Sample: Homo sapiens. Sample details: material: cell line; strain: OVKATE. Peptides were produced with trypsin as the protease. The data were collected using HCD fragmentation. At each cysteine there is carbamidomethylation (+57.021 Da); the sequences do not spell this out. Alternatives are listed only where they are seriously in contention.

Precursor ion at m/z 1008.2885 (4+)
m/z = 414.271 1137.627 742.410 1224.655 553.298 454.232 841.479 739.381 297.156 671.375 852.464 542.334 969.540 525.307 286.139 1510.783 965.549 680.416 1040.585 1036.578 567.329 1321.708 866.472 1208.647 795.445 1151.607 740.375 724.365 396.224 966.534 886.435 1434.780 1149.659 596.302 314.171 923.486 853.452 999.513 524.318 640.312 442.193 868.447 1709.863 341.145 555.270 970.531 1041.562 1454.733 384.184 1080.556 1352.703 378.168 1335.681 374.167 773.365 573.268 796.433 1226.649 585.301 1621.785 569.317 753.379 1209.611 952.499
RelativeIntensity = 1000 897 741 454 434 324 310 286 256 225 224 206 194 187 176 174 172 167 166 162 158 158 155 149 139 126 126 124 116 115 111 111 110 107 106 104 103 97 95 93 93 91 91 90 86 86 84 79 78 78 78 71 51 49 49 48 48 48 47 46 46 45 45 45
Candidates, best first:
1) GEVPAVWLLDAGIITQETLEALAQGTQSPAQVAEQPAVK selected as M+1, 90%
Mods: none
Molecular formula: C179H290N46O59
Monoisotopic mass: 4028.1106 Da
Bonds covered: 23 of 38
From protein: Epiplakin (EPPK1, P58107)
Protein positions: 1201-1239
Observed mass: 4029.125 Da (M+1 peak)
Order not shown by the fragments: G1-V3, P4-A5, T15-L22, A23-Q24, G25-T26, P36-K39
Annotation:
286.139: b3
297.156: PAQ internal
314.171: LEA internal
374.167: GTQS internal
396.224: PAQV internal
414.271: y4
454.232: b5
525.307: y5-NH3
542.334: y5
553.298: b6
567.329: PAVWL internal
569.317: y11++
596.302: PAQVAE internal
671.375: y6
680.416: PAVWLL internal
739.381: b7
742.410: y7
841.479: y8
852.464: b8
952.499: y9-NH3
965.549: b9
969.540: y9
1040.585: y10
1080.556: b10
1137.627: y11
1151.607: b11
1208.647: b12
1224.655: y12
1321.708: b13
1335.681: y13-NH3
1352.703: y13
1434.780: b14
1510.783: y15
1709.863: y17